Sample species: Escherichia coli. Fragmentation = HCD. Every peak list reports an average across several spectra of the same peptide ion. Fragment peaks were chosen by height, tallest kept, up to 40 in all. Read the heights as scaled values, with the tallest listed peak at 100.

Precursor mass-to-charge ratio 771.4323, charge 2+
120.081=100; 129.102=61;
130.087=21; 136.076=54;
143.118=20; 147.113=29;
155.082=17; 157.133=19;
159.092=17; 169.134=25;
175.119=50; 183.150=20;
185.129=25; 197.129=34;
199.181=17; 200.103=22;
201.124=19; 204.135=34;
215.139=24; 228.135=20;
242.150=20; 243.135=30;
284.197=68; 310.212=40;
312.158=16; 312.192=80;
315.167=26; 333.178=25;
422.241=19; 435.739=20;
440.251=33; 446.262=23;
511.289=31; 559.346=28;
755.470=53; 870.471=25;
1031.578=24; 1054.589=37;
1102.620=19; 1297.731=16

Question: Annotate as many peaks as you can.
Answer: 120.081 = F immonium, 312.192 = b3, 284.197 = a3, 129.102 = y1-H2O, 755.470 = y7, 310.212 = int. PVL, 197.129 = int. PV, 204.135 = y2, 440.251 = b4, 511.289 = b5, 243.135 = int. IE, 147.113 = y1, 559.346 = y5, 315.167 = y3-H2O, 333.178 = y3, 169.134 = int. PV-CO, 215.139 = int. IE-CO, 1031.578 = y9, 446.262 = y4, 200.103 = int. QA, 130.087 = y1-NH3, 242.150 = int. IQ, 1102.620 = y10, 422.241 = b4-H2O

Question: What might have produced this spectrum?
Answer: [+27.9949]-LGIQAFEPVLIEGK
Probability: 99%